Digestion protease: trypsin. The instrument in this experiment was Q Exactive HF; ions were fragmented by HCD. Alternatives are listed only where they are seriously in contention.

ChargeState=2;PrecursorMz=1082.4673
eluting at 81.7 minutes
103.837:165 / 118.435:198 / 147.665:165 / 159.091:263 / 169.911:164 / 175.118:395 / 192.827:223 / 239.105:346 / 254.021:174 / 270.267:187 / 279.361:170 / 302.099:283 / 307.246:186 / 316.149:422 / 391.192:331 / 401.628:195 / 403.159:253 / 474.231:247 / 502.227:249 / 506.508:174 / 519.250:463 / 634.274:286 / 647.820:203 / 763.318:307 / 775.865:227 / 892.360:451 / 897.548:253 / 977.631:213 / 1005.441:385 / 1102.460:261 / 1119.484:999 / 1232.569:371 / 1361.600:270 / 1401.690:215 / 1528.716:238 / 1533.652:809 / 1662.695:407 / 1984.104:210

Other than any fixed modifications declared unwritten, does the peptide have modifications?
No, none to report.

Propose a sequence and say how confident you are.
1. VTDWEGDEINLEEDQSER 99%

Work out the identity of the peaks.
[(159.09, "imm. W"), (175.12, "y1"), (302.10, "internal-EGD"), (316.15, "b3"), (391.19, "y3"), (403.16, "internal-TDW"), (474.23, "a4"), (502.23, "b4"), (519.25, "y4"), (634.27, "y5"), (763.32, "y6"), (892.36, "y7"), (1005.44, "y8"), (1102.46, "y9-NH3"), (1119.48, "y9"), (1232.57, "y10"), (1361.60, "y11"), (1533.65, "y13"), (1662.70, "y14")]

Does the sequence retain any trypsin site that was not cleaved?
Zero.

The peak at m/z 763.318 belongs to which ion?
The m/z 763.318 peak is y6, meaning the last 6 residues (EDQSER), charge 1+.